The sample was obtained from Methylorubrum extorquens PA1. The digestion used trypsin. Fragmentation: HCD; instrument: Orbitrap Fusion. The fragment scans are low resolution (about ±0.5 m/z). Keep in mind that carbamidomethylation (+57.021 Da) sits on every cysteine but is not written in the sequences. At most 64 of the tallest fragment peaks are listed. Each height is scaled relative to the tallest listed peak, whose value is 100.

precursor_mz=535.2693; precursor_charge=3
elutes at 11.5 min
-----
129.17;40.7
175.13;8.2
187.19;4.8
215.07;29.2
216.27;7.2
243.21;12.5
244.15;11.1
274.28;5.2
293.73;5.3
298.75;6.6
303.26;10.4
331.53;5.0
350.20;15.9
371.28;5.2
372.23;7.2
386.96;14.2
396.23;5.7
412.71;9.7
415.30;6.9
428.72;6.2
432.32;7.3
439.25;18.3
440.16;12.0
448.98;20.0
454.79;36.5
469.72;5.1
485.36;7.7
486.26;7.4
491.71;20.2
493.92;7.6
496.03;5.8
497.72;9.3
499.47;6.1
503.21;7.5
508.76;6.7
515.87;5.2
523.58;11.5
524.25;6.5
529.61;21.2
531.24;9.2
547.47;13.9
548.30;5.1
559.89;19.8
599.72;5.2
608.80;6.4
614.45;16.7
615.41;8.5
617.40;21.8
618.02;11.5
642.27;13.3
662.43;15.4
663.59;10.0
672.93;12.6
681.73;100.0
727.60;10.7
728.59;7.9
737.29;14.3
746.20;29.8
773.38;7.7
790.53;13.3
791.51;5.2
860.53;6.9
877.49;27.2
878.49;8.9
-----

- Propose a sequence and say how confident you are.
  LEKDGAISQDDEKR
Confidence: 0.99

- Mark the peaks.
  175.13  y1
243.21  b2
274.28  y4++
303.26  y2
371.28  b3
415.30  y3-NH3
432.32  y3
439.25  y7++
454.79  y12+++
496.03  y8++
497.72  y13+++
531.24  y9++
547.47  y4
548.30  y4 isotope
559.89  y10++
614.45  b6
615.41  b6 isotope
617.40  y11++
662.43  y5
681.73  y12++
727.60  b7
746.20  y13++
790.53  y6
791.51  y6 isotope
877.49  y7
878.49  y7 isotope